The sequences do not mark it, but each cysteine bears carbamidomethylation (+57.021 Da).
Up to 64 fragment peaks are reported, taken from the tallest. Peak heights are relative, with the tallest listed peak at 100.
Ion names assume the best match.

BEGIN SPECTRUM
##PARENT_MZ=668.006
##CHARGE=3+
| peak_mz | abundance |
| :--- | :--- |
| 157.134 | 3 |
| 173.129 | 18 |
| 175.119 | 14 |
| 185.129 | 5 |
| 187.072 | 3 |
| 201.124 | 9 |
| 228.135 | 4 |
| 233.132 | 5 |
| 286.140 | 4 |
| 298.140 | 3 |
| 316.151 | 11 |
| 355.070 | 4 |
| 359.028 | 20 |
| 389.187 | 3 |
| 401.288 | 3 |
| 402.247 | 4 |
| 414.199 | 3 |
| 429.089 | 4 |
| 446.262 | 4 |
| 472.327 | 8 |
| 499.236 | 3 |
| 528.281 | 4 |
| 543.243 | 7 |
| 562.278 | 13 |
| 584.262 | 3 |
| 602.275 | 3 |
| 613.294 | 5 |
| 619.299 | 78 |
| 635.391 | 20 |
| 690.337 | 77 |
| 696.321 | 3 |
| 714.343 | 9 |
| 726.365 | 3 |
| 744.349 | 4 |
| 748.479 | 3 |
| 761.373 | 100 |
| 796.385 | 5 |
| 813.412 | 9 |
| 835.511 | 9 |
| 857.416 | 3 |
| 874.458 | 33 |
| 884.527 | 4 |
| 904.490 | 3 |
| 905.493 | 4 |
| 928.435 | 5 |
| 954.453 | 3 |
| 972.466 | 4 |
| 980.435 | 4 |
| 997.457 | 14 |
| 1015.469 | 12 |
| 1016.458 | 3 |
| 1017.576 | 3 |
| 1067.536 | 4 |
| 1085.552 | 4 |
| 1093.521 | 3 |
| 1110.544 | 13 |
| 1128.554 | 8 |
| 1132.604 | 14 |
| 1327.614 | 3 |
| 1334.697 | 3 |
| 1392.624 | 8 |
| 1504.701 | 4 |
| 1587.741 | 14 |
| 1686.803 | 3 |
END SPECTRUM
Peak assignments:
internal LA-CO: 157.134
internal SL-CO: 173.129
y1: 175.119
internal LA: 185.129
b2: 187.072
internal SL: 201.124
internal VQ: 228.135
b3: 286.140
internal DSL-H2O: 298.140
internal DSL: 316.151
y3: 402.247
b4: 414.199
b9-H2O^2+: 499.236
internal VQEK[+43.0058]: 528.281
b5: 543.243
y4: 562.278
y5-NH3: 602.275
y5: 619.299
y6: 690.337
b6: 714.343
y7-NH3: 744.349
y7: 761.373
b7-NH3: 796.385
b7: 813.412
y8: 874.458
b8: 928.435
b9-H2O: 997.457
b9: 1015.469
b10-H2O: 1110.544
b10: 1128.554
Peptide candidates: {"ADVQEK[+43.0058]VDSLLAAGCQVR": "90%"}
Chemical formula: C82H140N26O30S
Calculated monoisotopic mass: 2000.9949 Da
Backbone bonds with an ion: 15 of 17
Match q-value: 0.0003
Protein match: Phenylacetic acid degradation bifunctional protein PaaZ (paaZ, A0A7H8UH34)
Observed mass: 2000.996 Da
Order taken from the database: A1-D2, Q16-V17

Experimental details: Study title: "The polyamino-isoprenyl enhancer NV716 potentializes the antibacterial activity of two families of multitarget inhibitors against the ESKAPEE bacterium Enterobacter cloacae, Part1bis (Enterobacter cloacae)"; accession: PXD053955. Material from Enterobacter cloacae was analysed. Enzymatic digestion was performed using trypsin. Acquired on Q Exactive Plus. Note that fragments of known charge are reported as if singly charged.